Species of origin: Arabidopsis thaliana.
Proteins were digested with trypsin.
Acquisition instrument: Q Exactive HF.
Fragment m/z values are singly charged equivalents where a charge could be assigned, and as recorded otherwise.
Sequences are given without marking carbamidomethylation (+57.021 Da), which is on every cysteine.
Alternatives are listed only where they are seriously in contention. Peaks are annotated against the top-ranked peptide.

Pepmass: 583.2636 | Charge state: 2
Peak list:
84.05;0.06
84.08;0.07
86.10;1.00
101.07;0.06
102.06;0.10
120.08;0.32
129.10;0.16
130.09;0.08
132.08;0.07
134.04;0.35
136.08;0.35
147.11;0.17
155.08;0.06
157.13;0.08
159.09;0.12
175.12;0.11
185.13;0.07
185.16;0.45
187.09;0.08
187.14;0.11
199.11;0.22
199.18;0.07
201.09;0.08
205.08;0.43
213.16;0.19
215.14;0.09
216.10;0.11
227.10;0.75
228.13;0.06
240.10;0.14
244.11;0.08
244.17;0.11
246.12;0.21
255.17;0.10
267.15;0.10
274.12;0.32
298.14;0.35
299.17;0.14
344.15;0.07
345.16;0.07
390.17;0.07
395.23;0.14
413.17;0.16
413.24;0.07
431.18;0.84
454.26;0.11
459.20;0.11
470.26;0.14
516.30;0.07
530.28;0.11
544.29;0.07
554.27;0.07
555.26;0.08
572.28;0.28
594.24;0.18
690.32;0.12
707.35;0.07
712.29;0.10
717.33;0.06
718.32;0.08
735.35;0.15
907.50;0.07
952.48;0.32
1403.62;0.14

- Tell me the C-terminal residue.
  Aspartate, symbol D.

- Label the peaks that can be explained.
  m/z 86.10: imm(L/I)
m/z 431.18: y4
m/z 227.10: PE internal
m/z 205.08: y2
m/z 134.04: y1
m/z 298.14: PEA internal
m/z 136.08: imm(Y)
m/z 274.12: b2
m/z 572.28: b5
m/z 199.11: PE-CO internal
m/z 246.12: a2
m/z 594.24: y5
m/z 413.17: y4-H2O
m/z 735.35: b6
m/z 299.17: ANL internal
m/z 159.09: imm(W)
m/z 459.20: b4
m/z 102.06: imm(E)
m/z 555.26: b5-NH3
m/z 718.32: b6-NH3
m/z 201.09: EA internal
m/z 345.16: b3
m/z 554.27: b5-H2O
m/z 390.17: YPE internal
m/z 544.29: a5
m/z 707.35: a6
m/z 717.33: b6-H2O
m/z 228.13: NL internal
m/z 84.05: imm(E-H2O)

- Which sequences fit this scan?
  SWANLYPEAD, 99%

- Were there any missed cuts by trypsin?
  No site was missed.